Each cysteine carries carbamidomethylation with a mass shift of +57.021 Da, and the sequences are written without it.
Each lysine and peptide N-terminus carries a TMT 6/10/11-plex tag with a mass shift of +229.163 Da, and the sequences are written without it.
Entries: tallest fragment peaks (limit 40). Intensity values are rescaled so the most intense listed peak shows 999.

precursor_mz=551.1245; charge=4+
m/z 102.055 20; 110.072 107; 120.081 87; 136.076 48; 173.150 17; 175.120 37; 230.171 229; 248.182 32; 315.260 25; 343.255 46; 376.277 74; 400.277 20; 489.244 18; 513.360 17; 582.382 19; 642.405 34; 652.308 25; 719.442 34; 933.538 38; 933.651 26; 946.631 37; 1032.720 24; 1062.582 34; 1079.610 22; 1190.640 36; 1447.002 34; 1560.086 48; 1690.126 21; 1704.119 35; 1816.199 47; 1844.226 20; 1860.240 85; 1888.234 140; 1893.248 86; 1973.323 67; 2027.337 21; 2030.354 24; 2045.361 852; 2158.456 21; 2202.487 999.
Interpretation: LGLELGKVVTKK (90%)
PTMs: only the fixed ones
Error: -0.2 ppm
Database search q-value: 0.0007
Measured neutral mass: 2200.469 Da
Fragment ions: 102.055: imm. E; 230.171: cleaved tag; 315.260: a1; 343.255: b1; 376.277: y1; 400.277: b2; 513.360: b3; 642.405: b4; 933.651: y4; 1032.720: y5; 1447.002: y7; 1560.086: y8

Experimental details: Sample origin: Homo sapiens. Experimental condition: strain: iPSC line with NKX2-1 GFP and SFTPC tdTomato reporters; material: iPSC-derived alveolar epithelial type 2 cells; genotype: doxycycline-inducible KRAS G12D in AAVS1; extract: whole proteome; tmt mix: doxycycline vs vehicle. The sample was digested using trypsin. The measurements were made on Q Exactive HF-X. The peak lists were processed by MaxQuant, which moves fragments of known charge to their 1+ m/z.